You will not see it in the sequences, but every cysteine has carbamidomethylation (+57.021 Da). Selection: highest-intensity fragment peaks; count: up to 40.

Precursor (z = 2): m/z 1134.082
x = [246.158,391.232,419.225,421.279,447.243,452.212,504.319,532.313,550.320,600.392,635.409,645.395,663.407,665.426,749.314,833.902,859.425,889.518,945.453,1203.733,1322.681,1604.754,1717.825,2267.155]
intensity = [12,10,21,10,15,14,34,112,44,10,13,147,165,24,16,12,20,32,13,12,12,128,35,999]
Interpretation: EPPILLPGAADFTEEQIEAAR
Confidence: weak
Neutral mass: 2266.149 Da
Identified fragments:
mz,ion
2267.155,parent
663.407,b6
645.395,b6-H2O
1604.754,y15
532.313,b5-H2O
550.320,b5
1717.825,y16
419.225,b4-H2O
859.425,y16++
635.409,a6
945.453,y8
246.158,y2
1322.681,b13
421.279,internal PPIL

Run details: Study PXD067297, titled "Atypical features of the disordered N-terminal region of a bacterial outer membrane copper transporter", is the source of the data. This sample is of Caulobacter vibrioides NA1000 origin. Conditions of this sample: strain: NA1000; medium: PYE. Digestion of the proteins employed trypsin. Instrument of acquisition: timsTOF Pro.